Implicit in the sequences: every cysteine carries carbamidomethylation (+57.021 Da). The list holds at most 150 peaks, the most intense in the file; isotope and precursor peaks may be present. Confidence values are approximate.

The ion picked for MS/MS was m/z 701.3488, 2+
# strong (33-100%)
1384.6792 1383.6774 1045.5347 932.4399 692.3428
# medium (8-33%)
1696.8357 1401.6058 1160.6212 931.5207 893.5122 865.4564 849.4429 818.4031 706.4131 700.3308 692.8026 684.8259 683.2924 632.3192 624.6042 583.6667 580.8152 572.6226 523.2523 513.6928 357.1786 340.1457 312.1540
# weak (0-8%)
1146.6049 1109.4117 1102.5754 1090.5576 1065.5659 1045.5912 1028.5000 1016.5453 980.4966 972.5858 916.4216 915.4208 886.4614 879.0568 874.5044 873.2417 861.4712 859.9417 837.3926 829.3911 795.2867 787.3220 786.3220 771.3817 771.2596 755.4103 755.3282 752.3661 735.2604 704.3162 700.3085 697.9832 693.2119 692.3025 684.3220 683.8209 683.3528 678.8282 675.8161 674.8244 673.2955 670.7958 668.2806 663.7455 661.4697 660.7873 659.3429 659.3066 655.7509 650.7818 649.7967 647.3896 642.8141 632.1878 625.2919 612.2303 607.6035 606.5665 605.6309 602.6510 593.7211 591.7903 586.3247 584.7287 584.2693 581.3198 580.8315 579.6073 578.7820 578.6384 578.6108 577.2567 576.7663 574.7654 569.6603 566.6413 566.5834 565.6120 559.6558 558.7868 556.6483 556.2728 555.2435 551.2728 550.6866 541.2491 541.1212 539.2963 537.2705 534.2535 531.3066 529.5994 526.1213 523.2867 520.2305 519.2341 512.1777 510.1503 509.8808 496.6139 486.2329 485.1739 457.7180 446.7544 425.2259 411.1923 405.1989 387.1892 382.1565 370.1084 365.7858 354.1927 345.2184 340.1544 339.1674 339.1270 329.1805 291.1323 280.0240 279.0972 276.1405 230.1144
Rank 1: QEVLNWLNEEK 0.99
Bond coverage: 6 of 10
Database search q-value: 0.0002
Organism: Bos taurus
Stretches of unproven order: Q1-V3, E9-K11
Marked peaks:
230.1144  a2
329.1805  a3
339.1674  b3-H2O
340.1544  b3-NH3
357.1786  b3
387.1892  y3-H2O
405.1989  y3
457.7180  y7-H2O++
519.2341  y4
632.3192  y5
692.3428  precursor-H2O++
752.3661  b6-H2O
818.4031  y6
865.4564  b7-H2O
915.4208  y7-NH3
916.4216  y7-NH3 isotope
932.4399  y7
980.4966  b8-NH3
1028.5000  y8-NH3
1045.5347  y8

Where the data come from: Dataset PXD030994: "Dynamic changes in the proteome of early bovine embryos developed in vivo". Biological source: Bos taurus. Digestion enzyme: trypsin. The peptides were measured on timsTOF Pro.